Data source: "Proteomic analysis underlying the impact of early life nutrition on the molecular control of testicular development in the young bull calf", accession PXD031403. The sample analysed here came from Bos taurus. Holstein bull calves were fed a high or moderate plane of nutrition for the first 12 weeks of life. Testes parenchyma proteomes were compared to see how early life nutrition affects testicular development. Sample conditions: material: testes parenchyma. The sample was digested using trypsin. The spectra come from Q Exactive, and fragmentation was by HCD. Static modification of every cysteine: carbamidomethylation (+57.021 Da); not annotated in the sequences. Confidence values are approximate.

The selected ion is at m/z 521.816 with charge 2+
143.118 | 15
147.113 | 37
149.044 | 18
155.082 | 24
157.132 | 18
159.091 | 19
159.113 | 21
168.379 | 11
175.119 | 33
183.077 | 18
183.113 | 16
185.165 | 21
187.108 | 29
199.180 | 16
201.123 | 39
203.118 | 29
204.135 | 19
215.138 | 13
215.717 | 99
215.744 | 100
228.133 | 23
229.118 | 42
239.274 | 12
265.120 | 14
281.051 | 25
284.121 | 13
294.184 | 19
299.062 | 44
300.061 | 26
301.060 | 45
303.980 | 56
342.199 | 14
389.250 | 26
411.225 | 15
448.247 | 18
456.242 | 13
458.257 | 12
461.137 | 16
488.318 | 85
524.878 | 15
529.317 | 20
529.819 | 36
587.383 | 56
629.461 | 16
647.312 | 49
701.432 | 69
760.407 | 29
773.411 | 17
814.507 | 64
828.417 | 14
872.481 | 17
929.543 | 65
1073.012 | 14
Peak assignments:
488.318: y4+
701.432: y6+
929.543: y8+
814.507: y7+
587.383: y5+
229.118: b2+
201.123: a2+
175.119: y1+
389.250: y3+
342.199: b3+
456.242: b4+
Match: IDLNVVTLR [99%]
Modifications: none
Molecular formula: C46H83N13O14
Monoisotopic mass: 1041.6182 Da
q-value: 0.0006
Protein: Nuclear envelope integral membrane protein 1 (NEMP1, A7MBC7)
Organism: Bos taurus
Specificity: one end was not made by the enzyme